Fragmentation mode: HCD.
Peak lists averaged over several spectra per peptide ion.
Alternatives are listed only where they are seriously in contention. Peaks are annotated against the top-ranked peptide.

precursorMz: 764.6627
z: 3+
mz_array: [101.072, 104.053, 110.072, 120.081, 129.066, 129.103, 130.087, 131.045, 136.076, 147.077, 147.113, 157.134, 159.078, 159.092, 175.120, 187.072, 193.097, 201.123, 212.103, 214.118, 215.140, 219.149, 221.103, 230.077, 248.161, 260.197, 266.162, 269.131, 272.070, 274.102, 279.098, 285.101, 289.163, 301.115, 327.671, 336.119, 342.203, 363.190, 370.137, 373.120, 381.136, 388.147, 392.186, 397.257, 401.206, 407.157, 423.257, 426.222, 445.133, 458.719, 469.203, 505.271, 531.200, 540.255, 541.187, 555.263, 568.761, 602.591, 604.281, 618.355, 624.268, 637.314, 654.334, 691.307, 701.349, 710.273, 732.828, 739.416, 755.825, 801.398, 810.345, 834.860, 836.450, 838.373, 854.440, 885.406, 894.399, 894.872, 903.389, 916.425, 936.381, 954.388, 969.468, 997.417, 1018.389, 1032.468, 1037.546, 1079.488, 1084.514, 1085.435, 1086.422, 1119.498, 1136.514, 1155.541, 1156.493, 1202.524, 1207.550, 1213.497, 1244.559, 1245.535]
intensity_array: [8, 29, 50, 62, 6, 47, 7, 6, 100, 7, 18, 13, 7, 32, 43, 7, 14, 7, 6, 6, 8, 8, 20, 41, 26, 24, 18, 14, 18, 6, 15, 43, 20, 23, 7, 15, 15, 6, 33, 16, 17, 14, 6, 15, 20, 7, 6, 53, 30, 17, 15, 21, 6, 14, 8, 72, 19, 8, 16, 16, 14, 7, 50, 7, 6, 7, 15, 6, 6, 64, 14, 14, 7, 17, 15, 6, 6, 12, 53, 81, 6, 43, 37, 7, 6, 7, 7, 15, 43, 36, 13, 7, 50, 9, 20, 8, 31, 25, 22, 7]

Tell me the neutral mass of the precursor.
Neutral mass: 2290.966 Da; formula: (m/z − 1.00728) × 3.

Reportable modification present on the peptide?
Yes, carbamylation on the N-terminus.

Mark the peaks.
101.07 = internal AG-CO | 104.05 = immonium M | 110.07 = immonium H | 120.08 = immonium F | 129.07 = internal AG | 131.05 = a1 | 136.08 = immonium Y | 159.08 = internal AS | 175.12 = y1 | 187.07 = internal GE | 230.08 = b2 | 269.13 = y4-H2O²⁺ | 274.10 = internal GES | 279.10 = internal YD | 289.16 = y2 | 301.12 = b3 | 327.67 = y5²⁺ | 336.12 = internal GYD | 370.14 = b4-H2O | 388.15 = b4 | 401.21 = y6²⁺ | 407.16 = internal AGYD | 426.22 = y3 | 458.72 = y7²⁺ | 469.20 = b5-H2O | 540.26 = y8²⁺ | 555.26 = y4 | 568.76 = y9²⁺ | 604.28 = y10²⁺ | 654.33 = y5 | 732.83 = y13-H2O²⁺ | 801.40 = y6 | 810.35 = b8 | 834.86 = y15²⁺ | 894.87 = y16-NH3²⁺ | 903.39 = y16²⁺ | 916.43 = y7 | 936.38 = b10-H2O | 954.39 = b10 | 1079.49 = y8 | 1085.44 = b11 | 1086.42 = b11 13C | 1119.50 = y9-NH3 | 1136.51 = y9 | 1207.55 = y10 | 1213.50 = b13

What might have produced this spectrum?
(carb)-DAASVHGESGMAGYDFVEHNR
Confidence: firm
Other candidates: -

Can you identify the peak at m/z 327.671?
The signal at m/z 327.671 is annotated y5²⁺: the last 5 residues (VEHNR), charge 2+.